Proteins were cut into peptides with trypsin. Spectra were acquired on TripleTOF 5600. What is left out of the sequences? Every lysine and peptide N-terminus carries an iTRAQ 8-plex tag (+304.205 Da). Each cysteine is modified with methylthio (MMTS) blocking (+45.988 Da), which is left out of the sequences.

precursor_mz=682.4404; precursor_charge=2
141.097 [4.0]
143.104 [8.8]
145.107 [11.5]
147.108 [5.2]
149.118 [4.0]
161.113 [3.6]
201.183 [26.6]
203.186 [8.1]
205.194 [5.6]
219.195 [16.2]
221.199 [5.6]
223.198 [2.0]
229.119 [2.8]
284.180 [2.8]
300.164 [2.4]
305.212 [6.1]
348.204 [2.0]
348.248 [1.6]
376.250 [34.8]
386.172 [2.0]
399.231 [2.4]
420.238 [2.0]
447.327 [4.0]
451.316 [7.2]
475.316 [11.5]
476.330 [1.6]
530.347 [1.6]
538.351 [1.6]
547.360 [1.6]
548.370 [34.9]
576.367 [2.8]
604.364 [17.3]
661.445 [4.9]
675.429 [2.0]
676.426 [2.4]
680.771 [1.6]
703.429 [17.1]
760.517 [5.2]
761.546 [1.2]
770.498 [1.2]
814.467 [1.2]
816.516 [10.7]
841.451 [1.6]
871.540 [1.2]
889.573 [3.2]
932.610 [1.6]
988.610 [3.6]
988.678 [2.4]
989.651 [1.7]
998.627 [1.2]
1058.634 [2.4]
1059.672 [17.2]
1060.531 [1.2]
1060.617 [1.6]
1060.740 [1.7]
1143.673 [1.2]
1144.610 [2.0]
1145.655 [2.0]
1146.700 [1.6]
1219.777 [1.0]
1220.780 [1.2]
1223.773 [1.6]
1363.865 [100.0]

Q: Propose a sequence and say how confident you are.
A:
1) AVEVLPK [confident, 99%]

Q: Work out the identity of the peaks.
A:
m/z 451.316: y1 +K
m/z 548.370: y2 +P
m/z 661.445: y3 +L
m/z 760.517: y4 +V
m/z 889.573: y5 +E
m/z 376.250: b1 +A
m/z 475.316: b2 +V
m/z 604.364: b3 +E
m/z 703.429: b4 +V
m/z 816.516: b5 +L
m/z 871.540: y5-18
m/z 447.327: a2
m/z 576.367: a3
m/z 675.429: a4
m/z 305.212: intact tag

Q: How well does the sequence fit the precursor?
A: The calculated value is m/z 682.4421, and the resulting error is -2.5 ppm.

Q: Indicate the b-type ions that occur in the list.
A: b1, b2, b3, b4 and b5.